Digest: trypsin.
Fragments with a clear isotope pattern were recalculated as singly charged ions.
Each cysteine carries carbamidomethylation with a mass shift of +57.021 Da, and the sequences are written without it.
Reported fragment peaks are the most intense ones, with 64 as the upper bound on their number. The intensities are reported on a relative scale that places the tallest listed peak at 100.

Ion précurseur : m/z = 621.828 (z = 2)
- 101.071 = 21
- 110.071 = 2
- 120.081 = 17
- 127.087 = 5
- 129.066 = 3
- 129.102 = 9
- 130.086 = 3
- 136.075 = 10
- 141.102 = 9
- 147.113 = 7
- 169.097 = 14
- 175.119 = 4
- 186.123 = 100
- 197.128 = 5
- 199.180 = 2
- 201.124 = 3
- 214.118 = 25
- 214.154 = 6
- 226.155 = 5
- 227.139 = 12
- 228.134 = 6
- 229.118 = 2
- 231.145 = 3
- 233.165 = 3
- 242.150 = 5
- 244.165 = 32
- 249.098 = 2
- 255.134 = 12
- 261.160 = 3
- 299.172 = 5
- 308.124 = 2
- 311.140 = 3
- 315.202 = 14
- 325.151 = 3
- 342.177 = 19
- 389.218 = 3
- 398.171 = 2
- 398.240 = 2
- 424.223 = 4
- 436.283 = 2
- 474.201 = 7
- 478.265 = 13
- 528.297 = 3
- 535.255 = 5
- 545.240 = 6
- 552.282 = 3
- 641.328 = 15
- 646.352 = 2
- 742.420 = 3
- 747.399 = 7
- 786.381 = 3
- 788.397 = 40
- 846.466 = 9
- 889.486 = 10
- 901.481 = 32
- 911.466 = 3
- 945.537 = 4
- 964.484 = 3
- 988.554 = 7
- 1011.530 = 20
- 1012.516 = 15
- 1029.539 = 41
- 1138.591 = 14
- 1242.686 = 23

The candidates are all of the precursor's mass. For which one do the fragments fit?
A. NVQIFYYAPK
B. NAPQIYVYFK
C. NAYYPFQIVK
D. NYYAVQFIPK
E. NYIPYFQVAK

(A)
The b and y ion matches total 10 for A, 1 for B, 1 for C, 2 for D and 1 for E.

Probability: 0.99
Fragment ions: a2 = 186.123, y8 = 1029.539, y6 = 788.397, y2 = 244.165, y7 = 901.481, b2 = 214.118, imm. Q = 101.071, b3 = 342.177, imm. F = 120.081, y8-NH3 = 1012.516, y5 = 641.328, internal AP = 169.097, y3 = 315.202, y4 = 478.265, y2-NH3 = 227.139, imm. Y = 136.075, y1-H2O = 129.102, internal AP-CO = 141.102, y1 = 147.113, internal FYY = 474.201, internal VQ = 228.134, internal FYYA = 545.240, internal QI-CO = 214.154, y2-H2O = 226.155, internal QI = 242.150, internal IFY = 424.223, internal IF = 261.160, internal FY = 311.140, internal IF-CO = 233.165, b3-NH3 = 325.151, internal QIFY = 552.282, internal QIF = 389.218, y1-NH3 = 130.086, internal YYA = 398.171